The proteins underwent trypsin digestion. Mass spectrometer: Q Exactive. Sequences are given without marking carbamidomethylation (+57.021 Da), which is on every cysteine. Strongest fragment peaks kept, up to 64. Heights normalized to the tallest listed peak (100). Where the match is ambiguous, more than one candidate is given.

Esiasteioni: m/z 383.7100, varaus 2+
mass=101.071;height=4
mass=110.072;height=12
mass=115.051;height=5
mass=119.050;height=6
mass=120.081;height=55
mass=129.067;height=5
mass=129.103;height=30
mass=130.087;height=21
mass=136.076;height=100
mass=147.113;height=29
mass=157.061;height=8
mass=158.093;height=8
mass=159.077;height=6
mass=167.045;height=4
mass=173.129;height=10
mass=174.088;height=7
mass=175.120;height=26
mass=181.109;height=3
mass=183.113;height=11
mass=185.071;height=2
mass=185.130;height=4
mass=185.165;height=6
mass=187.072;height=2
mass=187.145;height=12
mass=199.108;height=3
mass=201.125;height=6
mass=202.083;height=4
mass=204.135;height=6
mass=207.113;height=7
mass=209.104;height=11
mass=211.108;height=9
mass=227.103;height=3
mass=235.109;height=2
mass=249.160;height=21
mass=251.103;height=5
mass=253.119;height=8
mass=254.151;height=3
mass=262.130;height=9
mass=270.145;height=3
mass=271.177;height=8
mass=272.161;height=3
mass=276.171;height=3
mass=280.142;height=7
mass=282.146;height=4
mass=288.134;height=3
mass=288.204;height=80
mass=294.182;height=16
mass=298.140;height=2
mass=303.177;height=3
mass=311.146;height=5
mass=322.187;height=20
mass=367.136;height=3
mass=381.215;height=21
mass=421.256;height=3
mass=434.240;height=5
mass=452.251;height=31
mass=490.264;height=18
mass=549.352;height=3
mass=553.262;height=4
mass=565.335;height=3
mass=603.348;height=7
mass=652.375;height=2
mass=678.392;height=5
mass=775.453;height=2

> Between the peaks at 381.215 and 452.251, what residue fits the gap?
For a gap of 71.036, the match is alanine (A), with residue mass 71.037.

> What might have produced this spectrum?
NSLASFK
Certainty: very strong, 98%

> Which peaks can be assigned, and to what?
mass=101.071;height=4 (?)
mass=110.072;height=12 (?)
mass=115.051;height=5 (?)
mass=119.050;height=6 (?)
mass=120.081;height=55 (imm F)
mass=129.067;height=5 (?)
mass=129.103;height=30 (y1-H2O)
mass=130.087;height=21 (y1-NH3)
mass=136.076;height=100 (?)
mass=147.113;height=29 (y1)
mass=157.061;height=8 (?)
mass=158.093;height=8 (?)
mass=159.077;height=6 (?)
mass=167.045;height=4 (?)
mass=173.129;height=10 (?)
mass=174.088;height=7 (a2)
mass=175.120;height=26 (?)
mass=181.109;height=3 (?)
mass=183.113;height=11 (?)
mass=185.071;height=2 (?)
mass=185.130;height=4 (?)
mass=185.165;height=6 (?)
mass=187.072;height=2 (?)
mass=187.145;height=12 (?)
mass=199.108;height=3 (?)
mass=201.125;height=6 (?)
mass=202.083;height=4 (b2)
mass=204.135;height=6 (?)
mass=207.113;height=7 (?)
mass=209.104;height=11 (?)
mass=211.108;height=9 (?)
mass=227.103;height=3 (?)
mass=235.109;height=2 (?)
mass=249.160;height=21 (?)
mass=251.103;height=5 (?)
mass=253.119;height=8 (?)
mass=254.151;height=3 (int SLA-H2O)
mass=262.130;height=9 (?)
mass=270.145;height=3 (?)
mass=271.177;height=8 (?)
mass=272.161;height=3 (int SLA)
mass=276.171;height=3 (y2-H2O)
mass=280.142;height=7 (?)
mass=282.146;height=4 (?)
mass=288.134;height=3 (?)
mass=288.204;height=80 (?)
mass=294.182;height=16 (y2)
mass=298.140;height=2 (b3-NH3)
mass=303.177;height=3 (?)
mass=311.146;height=5 (?)
mass=322.187;height=20 (?)
mass=367.136;height=3 (?)
mass=381.215;height=21 (y3)
mass=421.256;height=3 (?)
mass=434.240;height=5 (y4-H2O)
mass=452.251;height=31 (y4)
mass=490.264;height=18 (?)
mass=549.352;height=3 (?)
mass=553.262;height=4 (?)
mass=565.335;height=3 (y5)
mass=603.348;height=7 (?)
mass=652.375;height=2 (y6)
mass=678.392;height=5 (?)
mass=775.453;height=2 (?)